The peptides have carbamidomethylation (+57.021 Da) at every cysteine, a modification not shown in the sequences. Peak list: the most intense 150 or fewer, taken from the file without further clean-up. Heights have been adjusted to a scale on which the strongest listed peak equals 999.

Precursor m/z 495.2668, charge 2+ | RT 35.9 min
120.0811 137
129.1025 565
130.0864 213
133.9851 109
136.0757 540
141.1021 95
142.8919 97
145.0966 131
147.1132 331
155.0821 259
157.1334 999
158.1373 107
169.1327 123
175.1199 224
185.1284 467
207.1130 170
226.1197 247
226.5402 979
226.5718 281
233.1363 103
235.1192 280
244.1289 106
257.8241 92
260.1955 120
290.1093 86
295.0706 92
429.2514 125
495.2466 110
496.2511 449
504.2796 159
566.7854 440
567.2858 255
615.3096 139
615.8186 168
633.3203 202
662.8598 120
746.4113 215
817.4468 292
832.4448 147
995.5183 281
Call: ATALESLER - 0.99
Mods: none; Formula: C41H72N12O16; Calculated monoisotopic mass: 988.5189 Da; Explained intensity: 20%; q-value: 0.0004; Protein match: Uncharacterized protein (FOMPIDRAFT_50119, S8DTY1); Order taken from the database: A1-T2, S6-E8
Identified fragments: a2 at 145.10, b2-H2O at 155.08, y1 at 175.12, b3-H2O at 226.12, b3 at 244.13, y4 at 504.28, y5-H2O at 615.31, y5 at 633.32, y6 at 746.41, y7 at 817.45

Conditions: Derived from Fomitopsis pinicola. Proteolysis was carried out with trypsin. The mass spectrometer used for acquisition was Orbitrap Exploris 480.